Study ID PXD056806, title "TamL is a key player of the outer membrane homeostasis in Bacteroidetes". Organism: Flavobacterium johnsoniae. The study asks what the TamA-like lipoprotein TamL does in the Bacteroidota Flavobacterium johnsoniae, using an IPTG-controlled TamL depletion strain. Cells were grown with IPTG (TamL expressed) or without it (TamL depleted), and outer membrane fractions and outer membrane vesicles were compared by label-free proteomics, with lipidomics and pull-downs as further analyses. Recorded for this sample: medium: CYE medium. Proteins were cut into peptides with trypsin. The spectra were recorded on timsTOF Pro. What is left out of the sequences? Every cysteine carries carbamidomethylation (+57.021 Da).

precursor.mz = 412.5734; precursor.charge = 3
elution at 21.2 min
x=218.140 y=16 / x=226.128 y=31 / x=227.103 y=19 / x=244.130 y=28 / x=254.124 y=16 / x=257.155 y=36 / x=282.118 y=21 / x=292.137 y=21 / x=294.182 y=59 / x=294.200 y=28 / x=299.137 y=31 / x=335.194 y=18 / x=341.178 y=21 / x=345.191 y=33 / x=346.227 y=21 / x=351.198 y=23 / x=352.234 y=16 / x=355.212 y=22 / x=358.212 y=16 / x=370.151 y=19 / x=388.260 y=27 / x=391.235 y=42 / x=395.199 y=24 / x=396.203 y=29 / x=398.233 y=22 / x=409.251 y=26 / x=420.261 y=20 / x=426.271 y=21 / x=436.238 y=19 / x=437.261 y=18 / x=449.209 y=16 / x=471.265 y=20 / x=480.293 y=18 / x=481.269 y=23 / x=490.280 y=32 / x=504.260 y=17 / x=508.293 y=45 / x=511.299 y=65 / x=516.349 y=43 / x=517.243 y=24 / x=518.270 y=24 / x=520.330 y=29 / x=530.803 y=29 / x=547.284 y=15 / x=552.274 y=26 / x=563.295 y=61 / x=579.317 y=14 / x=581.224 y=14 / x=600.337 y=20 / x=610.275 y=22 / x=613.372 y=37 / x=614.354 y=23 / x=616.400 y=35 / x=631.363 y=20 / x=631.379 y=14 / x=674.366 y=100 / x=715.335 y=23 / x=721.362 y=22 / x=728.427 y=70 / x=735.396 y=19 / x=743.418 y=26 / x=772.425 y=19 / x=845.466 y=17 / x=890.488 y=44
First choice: SGHIIPDKLQK [99%]
Modified residues: none | Species: Flavobacterium johnsoniae
Matched peaks:
* 728.427 = y6
* 508.293 = b5
* 516.349 = y4
* 613.372 = y5-H2O
* 490.280 = b5-H2O
* 388.260 = y3
* 395.199 = b4
* 481.269 = b9++
* 614.354 = y5-NH3
* 341.178 = int PDK
* 282.118 = b3
* 480.293 = a5
* 254.124 = a3
* 631.379 = y5